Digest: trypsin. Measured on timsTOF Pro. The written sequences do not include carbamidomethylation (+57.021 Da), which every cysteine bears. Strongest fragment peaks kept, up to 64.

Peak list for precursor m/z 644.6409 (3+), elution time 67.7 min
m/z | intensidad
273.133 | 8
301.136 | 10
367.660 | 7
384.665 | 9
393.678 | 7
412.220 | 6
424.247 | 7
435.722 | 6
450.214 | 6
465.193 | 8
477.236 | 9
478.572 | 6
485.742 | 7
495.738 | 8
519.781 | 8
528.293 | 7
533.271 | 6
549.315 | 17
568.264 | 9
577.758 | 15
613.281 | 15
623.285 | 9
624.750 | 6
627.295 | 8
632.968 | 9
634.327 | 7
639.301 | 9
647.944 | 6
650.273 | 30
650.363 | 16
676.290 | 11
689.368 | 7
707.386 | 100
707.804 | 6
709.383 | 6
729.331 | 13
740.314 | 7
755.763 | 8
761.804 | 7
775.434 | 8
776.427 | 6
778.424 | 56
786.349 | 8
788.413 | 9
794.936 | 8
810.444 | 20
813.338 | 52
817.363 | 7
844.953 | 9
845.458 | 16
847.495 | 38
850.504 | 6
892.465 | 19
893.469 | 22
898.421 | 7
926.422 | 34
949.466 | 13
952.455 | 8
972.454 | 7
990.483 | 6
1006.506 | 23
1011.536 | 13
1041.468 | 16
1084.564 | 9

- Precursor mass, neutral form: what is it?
  That works out to 1930.901 Da: (m/z − 1.00728) × 3.

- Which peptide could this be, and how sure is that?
  HYYWYLNNAGTNFLR
ID confidence: very strong, 99%

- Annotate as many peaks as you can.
  273.133: a2
549.315: y4
577.758: b8²⁺
613.281: b9²⁺
650.273: b4
650.363: y5
689.368: y6-H2O
707.386: y6
778.424: y7
813.338: b5
892.465: y8
898.421: a6
926.422: b6
1006.506: y9